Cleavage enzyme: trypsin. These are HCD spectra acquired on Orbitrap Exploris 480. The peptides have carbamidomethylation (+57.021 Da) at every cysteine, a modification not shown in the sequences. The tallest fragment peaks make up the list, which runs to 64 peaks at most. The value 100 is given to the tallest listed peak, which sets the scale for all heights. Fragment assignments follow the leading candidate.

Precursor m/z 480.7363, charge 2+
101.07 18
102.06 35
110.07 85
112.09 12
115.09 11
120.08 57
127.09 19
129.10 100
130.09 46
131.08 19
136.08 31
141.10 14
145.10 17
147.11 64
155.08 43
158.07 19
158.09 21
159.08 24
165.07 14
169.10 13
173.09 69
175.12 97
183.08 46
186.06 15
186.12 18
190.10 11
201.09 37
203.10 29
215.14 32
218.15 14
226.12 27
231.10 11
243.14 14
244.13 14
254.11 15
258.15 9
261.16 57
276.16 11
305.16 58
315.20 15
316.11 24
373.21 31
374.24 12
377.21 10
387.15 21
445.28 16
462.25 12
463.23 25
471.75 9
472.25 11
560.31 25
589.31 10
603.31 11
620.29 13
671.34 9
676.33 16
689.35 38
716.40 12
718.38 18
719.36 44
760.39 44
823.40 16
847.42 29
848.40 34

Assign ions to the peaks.
imm(E) (102.06), y1-H2O (129.10), y1-NH3 (130.09), y1 (147.11), a2 (173.09), b2-H2O (183.08), b2 (201.09), a3 (244.13), b3-H2O (254.11), y2 (261.16), int(AED) (316.11), y3 (374.24), int(AEDA) (387.15), y4 (445.28), y5 (560.31), y6-H2O (671.34), y6 (689.35), y7 (760.39), y8 (847.42)

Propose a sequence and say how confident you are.
(+42.01)-ASAEDAINK
Confidence in the match: 0.85
Close rivals: none